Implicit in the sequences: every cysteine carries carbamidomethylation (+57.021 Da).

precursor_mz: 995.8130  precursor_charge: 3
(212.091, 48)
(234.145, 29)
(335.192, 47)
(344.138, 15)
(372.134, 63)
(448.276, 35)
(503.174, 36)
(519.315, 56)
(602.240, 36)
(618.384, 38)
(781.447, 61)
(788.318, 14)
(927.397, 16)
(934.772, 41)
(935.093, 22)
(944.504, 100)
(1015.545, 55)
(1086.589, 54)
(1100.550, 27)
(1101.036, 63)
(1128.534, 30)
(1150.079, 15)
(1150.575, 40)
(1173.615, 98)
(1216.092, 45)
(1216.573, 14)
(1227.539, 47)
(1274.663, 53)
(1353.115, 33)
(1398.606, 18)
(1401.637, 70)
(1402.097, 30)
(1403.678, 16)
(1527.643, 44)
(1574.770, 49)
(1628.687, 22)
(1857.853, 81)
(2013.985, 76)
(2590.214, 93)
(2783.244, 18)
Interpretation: ALPNCMVWRPADGNETSAAYYVALTSK - 0.99
Modified residues: only the fixed ones
Formula: C131H201N35O41S2
Calculated mass: 2984.4161 Da
Explained intensity: 61%
Backbone bonds with an ion: 17 of 26
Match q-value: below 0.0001
Source protein: Transketolase (SMACR_04018, A0A8S8ZPE7)
Precursor neutral mass: 2984.417 Da
Residues the ladder does not order: A1-N4, C5-M6, P10-D12, G13-E15, S26-K27
Assignments:
234.15: y2
335.19: y3
448.28: y4
519.32: y5
618.38: y6
781.45: y7
944.50: y8
1015.55: y9
1086.59: y10
1173.62: y11
1274.66: y12
1574.77: y15
2013.99: y19
1100.55: y20^2+
1150.08: y21^2+
2590.21: y23
1128.53: b9
372.13: PNC internal
503.17: PNCM internal
602.24: PNCMV internal
788.32: PNCMVW internal

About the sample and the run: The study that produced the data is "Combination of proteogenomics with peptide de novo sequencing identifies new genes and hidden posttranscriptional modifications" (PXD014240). Species sampled: Sordaria macrospora. Conditions of this sample: strain: R19027 (wild type); genotype: wild type; genome: PRJNA391581; material: mycelium; time: 7 days; medium: BMM liquid medium; method: trypsin digestion, pH 8. The protein sample was treated with trypsin for digestion.